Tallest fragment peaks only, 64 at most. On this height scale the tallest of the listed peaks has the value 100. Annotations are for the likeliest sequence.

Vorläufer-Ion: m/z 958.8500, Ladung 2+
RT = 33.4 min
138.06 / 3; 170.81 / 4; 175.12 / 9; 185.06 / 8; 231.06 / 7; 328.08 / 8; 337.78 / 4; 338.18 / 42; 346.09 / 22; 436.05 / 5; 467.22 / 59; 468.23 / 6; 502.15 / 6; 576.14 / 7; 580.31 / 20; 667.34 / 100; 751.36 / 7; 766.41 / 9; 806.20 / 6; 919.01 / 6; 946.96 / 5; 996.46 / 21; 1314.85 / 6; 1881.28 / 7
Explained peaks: 175.12 [y1]; 231.06 [b2]; 328.08 [b3-H2O]; 338.18 [y2]; 346.09 [b3]; 467.22 [y3]; 576.14 [b5]; 580.31 [y4]; 667.34 [y5]; 766.41 [y6]; 806.20 [b7]; 996.46 [y8]
Sequence: DDDDDDDDDDVSIEYR (highly likely)
PTMs: none | Chemical formula: C74H105N19O41 | Mass error: +7.3 ppm | Bond coverage: 11 of 15 | From protein: Sarcoplasmic reticulum histidine-rich calcium-binding protein (HRC, P23327) | Position in protein: 252-267 | Observed mass: 1915.685 Da | Residues the ladder does not order: none

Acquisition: Sample from Homo sapiens. The method of fragmentation was HCD.